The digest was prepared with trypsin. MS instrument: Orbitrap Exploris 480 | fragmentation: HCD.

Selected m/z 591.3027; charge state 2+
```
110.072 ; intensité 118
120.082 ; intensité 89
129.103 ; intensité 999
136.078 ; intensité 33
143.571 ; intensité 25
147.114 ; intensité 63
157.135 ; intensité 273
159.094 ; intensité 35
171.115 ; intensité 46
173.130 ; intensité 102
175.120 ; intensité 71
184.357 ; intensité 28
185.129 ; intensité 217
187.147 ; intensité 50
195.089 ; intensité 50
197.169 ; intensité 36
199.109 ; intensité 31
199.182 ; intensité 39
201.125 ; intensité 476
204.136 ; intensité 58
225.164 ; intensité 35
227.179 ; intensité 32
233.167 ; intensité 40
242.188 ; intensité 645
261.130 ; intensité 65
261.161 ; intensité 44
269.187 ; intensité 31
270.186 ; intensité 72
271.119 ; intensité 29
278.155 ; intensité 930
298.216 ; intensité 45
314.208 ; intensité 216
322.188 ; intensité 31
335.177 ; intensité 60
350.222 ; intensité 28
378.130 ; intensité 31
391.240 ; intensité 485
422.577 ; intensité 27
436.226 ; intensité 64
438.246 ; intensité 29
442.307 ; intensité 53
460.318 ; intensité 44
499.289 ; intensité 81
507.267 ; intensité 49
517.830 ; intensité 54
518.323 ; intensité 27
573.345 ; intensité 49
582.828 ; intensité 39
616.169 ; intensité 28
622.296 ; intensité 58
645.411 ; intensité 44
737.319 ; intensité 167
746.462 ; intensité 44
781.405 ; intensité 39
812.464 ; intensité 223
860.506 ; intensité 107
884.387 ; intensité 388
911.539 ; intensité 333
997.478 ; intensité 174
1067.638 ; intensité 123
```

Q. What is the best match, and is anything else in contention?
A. ALIFDDATMGK (prob. 99%)

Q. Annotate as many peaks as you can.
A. y1 at 147.11; y2 at 204.14; y3 at 335.18; y4 at 436.23; y5 at 507.27; y6 at 622.30; y7 at 737.32; y8 at 884.39; y9 at 997.48; b2 at 185.13; b3 at 298.22; y1-H2O at 129.10; a2 at 157.14; internal FDD at 378.13; imm(F) at 120.08